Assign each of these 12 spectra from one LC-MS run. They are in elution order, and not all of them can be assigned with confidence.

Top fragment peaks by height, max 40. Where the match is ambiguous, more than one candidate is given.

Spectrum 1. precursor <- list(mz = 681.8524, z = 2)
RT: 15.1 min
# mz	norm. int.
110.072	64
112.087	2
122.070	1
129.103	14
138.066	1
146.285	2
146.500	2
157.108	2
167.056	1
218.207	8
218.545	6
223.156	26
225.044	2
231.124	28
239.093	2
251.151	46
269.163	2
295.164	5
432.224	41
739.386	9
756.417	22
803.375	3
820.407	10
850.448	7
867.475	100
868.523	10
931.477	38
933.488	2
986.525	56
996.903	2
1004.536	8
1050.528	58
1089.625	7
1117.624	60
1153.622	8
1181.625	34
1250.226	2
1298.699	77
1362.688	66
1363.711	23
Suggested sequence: RM[Oxidation]KENQKHIY
Probability: 90%
Formula: C58H95N19O17S
Matched intensity: 58%
Assignments: imm H = 110.072; imm R-NH3 = 112.087; y2 = 295.164; y3 = 432.224; b6-CH4SO = 739.386; b6 = 803.375; b7-CH4SO = 867.475; b7 = 931.477; b8-CH4SO = 1004.536; b8-H2O = 1050.528; b9-CH4SO = 1117.624; a9 = 1153.622; b9 = 1181.625; p = 1362.688

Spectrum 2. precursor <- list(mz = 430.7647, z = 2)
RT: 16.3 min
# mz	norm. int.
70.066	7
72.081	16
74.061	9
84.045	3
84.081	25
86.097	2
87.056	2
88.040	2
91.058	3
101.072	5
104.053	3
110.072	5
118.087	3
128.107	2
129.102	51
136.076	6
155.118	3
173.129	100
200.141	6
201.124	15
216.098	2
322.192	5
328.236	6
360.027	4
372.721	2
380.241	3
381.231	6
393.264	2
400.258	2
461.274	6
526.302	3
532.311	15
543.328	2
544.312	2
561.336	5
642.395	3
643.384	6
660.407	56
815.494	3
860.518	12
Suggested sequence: TVKAKTNV
Probability: 99%
Formula: C37H69N11O12
Matched intensity: 70%
Assignments: imm V = 72.081; a1 = 74.061; imm K-NH3 = 84.081; imm N = 87.056; y1 = 118.087; a2 = 173.129; internal-KA = 200.141; b2 = 201.124; internal-TN = 216.098; y6-NH3²⁺ = 322.192; internal-KAK = 328.236; y7²⁺ = 380.241; b4 = 400.258; y4 = 461.274; y5 = 532.311; y6-H2O = 642.395; y6-NH3 = 643.384; y6 = 660.407; p = 860.518

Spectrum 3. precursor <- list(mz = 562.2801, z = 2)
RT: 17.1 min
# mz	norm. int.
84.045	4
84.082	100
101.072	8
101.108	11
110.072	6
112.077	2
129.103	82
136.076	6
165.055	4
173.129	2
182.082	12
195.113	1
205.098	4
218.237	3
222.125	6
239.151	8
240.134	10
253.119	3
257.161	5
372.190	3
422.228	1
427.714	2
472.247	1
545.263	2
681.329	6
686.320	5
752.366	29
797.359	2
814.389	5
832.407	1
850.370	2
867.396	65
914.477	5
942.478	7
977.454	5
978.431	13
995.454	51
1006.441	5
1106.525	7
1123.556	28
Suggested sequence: KQDASRNAAY
Probability: 99%
Formula: C46H74N16O17
Matched intensity: 73%
Assignments: imm Q-NH3 = 84.045; imm K-NH3 = 84.082; imm Q = 101.072; a1 = 101.108; imm Y = 136.076; y1 = 182.082; b2-H2O = 239.151; b2-NH3 = 240.134; y2 = 253.119; b2 = 257.161; b3 = 372.190; b8-NH3²⁺ = 427.714; y6 = 681.329; y7 = 752.366; y8-NH3 = 850.370; y8 = 867.396; a9 = 914.477; b9 = 942.478; y9-H2O = 977.454; y9-NH3 = 978.431; y9 = 995.454; p = 1123.556

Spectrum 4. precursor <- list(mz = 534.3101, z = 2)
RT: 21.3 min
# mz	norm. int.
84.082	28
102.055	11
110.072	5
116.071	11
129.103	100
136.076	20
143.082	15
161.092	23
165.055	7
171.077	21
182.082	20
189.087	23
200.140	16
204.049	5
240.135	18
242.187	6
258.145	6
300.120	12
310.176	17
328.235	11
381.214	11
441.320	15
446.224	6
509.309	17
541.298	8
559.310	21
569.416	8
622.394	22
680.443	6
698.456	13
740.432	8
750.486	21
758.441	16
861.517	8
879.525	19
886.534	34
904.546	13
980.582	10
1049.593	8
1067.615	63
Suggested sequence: STEKIKAKY
Probability: 99%
Formula: C48H82N12O15
Matched intensity: 73%
Assignments: imm K-NH3 = 84.082; imm E = 102.055; imm Y = 136.076; a2 = 161.092; b2-H2O = 171.077; y1 = 182.082; b2 = 189.087; internal-KA = 200.140; internal-EK-H2O = 240.135; internal-KI = 242.187; internal-EK = 258.145; b3-H2O = 300.120; y2 = 310.176; internal-KAK = 328.235; y3 = 381.214; internal-KIKA = 441.320; b4 = 446.224; y4 = 509.309; b5-H2O = 541.298; b5 = 559.310; y5 = 622.394; b7-H2O = 740.432; y6 = 750.486; b7 = 758.441; y7-H2O = 861.517; y7 = 879.525; b8 = 886.534; y8 = 980.582; p = 1067.615

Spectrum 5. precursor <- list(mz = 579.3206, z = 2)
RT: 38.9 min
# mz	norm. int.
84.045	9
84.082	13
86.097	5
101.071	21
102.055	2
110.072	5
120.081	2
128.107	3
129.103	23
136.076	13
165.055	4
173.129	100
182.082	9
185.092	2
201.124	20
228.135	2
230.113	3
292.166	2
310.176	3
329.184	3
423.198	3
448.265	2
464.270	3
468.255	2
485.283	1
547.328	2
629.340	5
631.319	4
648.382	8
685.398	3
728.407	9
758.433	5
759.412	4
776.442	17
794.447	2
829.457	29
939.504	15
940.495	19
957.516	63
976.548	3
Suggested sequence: TVQTVRYKY
Probability: 99%
Formula: C53H84N14O15
Matched intensity: 78%
Assignments: imm Q-NH3 = 84.045; imm K-NH3 = 84.082; imm Q = 101.071; imm Y = 136.076; a2 = 173.129; y1 = 182.082; b2 = 201.124; internal-VQ = 228.135; internal-QT = 230.113; y2-H2O = 292.166; y2 = 310.176; b3 = 329.184; internal-RYK = 448.265; internal-QTVR = 485.283; y4 = 629.340; b6 = 685.398; y5 = 728.407; y6 = 829.457; y7-H2O = 939.504; y7-NH3 = 940.495; y7 = 957.516; b8 = 976.548

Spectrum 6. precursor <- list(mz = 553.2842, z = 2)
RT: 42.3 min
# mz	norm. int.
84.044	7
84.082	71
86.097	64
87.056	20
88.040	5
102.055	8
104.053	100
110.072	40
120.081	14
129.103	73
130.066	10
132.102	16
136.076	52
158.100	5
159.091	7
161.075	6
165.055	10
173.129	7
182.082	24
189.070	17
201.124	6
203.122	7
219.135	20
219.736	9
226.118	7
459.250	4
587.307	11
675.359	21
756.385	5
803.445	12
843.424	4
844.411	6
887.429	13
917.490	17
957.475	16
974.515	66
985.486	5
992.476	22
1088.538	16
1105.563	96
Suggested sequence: MGNKRWNSL
Probability: 99%
Formula: C47H76N16O13S
Matched intensity: 64%
Assignments: imm K-NH3 = 84.082; imm L/I = 86.097; imm N = 87.056; imm M = 104.053; y1 = 132.102; imm W = 159.091; a2 = 161.075; b2 = 189.070; y2-H2O = 201.124; y2 = 219.135; y7²⁺ = 459.250; b5 = 587.307; y5 = 675.359; y6 = 803.445; b7 = 887.429; y7 = 917.490; y8-NH3 = 957.475; y8 = 974.515; p = 1105.563

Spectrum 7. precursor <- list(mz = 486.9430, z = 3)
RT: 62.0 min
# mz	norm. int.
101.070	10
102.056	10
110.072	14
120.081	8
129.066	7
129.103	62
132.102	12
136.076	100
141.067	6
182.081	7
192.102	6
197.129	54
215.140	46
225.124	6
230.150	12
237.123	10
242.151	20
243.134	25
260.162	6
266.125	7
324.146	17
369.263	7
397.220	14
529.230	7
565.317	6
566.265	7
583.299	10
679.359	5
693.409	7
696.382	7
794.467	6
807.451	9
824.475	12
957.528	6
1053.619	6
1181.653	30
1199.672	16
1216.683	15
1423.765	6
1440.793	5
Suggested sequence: ELYTKKLWHQL
Probability: 99%
Formula: C70H107N17O17
Matched intensity: 63%
Assignments: imm Q = 101.070; a1 = 102.056; imm H = 110.072; y1 = 132.102; imm Y = 136.076; a2 = 215.140; b2-H2O = 225.124; internal-TK = 230.150; y2-H2O = 242.151; b2 = 243.134; y2 = 260.162; internal-HQ = 266.125; internal-WH = 324.146; y3 = 397.220; y4 = 583.299; y5-NH3 = 679.359; y5 = 696.382; y6-NH3 = 807.451; y6 = 824.475; y8 = 1053.619; b9-H2O = 1181.653; y9 = 1216.683

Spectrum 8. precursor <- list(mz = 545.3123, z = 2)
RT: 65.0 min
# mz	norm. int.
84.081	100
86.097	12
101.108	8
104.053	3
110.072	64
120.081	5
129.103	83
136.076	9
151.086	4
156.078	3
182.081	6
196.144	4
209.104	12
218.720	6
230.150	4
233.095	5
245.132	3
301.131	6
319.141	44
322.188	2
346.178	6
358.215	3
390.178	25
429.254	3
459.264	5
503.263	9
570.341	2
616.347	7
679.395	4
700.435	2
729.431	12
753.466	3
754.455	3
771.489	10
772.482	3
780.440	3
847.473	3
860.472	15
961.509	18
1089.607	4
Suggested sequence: KTMLLIAHY
Probability: 99%
Formula: C51H84N12O12S
Matched intensity: 72%
Assignments: imm K-NH3 = 84.081; imm L/I = 86.097; a1 = 101.108; imm M = 104.053; imm H = 110.072; imm Y = 136.076; y1 = 182.081; internal-AH = 209.104; b2 = 230.150; internal-TM = 233.095; internal-ML = 245.132; y2-H2O = 301.131; y2 = 319.141; internal-IAH = 322.188; internal-TML = 346.178; internal-MLL = 358.215; y3 = 390.178; internal-TMLL = 459.264; y4 = 503.263; y5 = 616.347; y6 = 729.431; b7-H2O = 753.466; b7-NH3 = 754.455; b7 = 771.489; y7 = 860.472

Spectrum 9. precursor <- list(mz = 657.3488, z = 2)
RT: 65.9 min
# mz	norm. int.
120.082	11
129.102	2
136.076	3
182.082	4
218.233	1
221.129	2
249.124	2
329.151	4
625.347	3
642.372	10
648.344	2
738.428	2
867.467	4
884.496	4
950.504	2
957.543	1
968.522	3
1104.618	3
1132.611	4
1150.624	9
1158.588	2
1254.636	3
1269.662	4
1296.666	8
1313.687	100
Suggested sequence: RTLRDIETFY
Probability: 90%
Formula: C59H92N16O18
Matched intensity: 81%
Assignments: imm F = 120.082; imm Y = 136.076; y1 = 182.082; y2 = 329.151; b5-NH3 = 625.347; b5 = 642.372; p-H2O²⁺ = 648.344; b6-NH3 = 738.428; b7-NH3 = 867.467; b7 = 884.496; b8-NH3 = 968.522; a9 = 1104.618; b9 = 1132.611; p = 1313.687

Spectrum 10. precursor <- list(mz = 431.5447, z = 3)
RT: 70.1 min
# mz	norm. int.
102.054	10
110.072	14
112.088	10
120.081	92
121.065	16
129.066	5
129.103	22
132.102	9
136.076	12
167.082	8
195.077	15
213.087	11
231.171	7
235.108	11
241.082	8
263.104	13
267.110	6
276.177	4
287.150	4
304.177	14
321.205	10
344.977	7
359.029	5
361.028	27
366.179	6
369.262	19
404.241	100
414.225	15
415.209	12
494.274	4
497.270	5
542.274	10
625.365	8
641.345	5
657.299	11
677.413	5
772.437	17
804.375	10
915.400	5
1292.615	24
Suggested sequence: EEFDFKEHVI
Probability: 99%
Formula: C60H85N13O19
Matched intensity: 36%
Assignments: a1 = 102.054; imm H = 110.072; imm F = 120.081; y1 = 132.102; y2 = 231.171; b2-H2O = 241.082; internal-EHV = 366.179; internal-KEHV = 494.274; y4 = 497.270; internal-FKEH = 542.274; y5 = 625.365; y6 = 772.437; p = 1292.615

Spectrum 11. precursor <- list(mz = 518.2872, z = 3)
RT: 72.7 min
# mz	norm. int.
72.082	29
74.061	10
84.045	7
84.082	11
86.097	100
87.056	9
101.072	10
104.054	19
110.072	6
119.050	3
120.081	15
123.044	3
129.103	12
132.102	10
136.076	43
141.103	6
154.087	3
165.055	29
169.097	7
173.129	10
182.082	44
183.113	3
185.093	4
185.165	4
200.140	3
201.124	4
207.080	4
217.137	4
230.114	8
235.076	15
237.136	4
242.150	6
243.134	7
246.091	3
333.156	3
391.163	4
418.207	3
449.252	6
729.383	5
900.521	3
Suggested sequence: KLKSQDTVLMNLY
Probability: 60%
Also possible: something else (40%)
Assignments: imm V = 72.082; imm T = 74.061; imm Q-NH3 = 84.045; imm K-NH3 = 84.082; imm L/I = 86.097; imm N = 87.056; imm Q = 101.072; imm M = 104.054; imm Y = 136.076; internal-TV-CO = 173.129; y1 = 182.082; internal-TV-H2O = 183.113; internal-TV = 201.124; internal-MN = 246.091; b8 = 900.521

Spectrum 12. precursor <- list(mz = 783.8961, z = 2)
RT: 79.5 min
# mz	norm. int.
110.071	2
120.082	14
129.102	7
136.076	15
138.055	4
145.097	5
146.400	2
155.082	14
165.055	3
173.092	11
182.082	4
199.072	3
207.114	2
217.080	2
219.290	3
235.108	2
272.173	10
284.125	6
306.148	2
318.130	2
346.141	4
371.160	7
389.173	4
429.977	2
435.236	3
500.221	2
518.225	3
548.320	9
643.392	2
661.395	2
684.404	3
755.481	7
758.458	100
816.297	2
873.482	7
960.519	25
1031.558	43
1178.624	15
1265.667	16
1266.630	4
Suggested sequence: ATESFASDPILYRP
Probability: 99%
Formula: C71H107N17O23
Matched intensity: 85%
Assignments: imm F = 120.082; imm Y = 136.076; a2 = 145.097; b2-H2O = 155.082; b2 = 173.092; internal-SF-CO = 207.114; internal-SF = 235.108; y2 = 272.173; b3-H2O = 284.125; internal-SFA = 306.148; internal-TES = 318.130; b4-H2O = 371.160; b4 = 389.173; y3 = 435.236; b5-H2O = 518.225; y4 = 548.320; internal-PILYR = 643.392; y6 = 758.458; y7 = 873.482; y8 = 960.519; y9 = 1031.558; y10 = 1178.624; y11 = 1265.667

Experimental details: Sample organism: Homo sapiens. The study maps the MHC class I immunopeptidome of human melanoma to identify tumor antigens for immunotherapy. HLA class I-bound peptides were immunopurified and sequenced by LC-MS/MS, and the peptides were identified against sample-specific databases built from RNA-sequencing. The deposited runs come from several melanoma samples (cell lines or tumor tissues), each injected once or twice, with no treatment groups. Peptides analyzed as is, no protease digest. MS/MS acquired on orbitrap.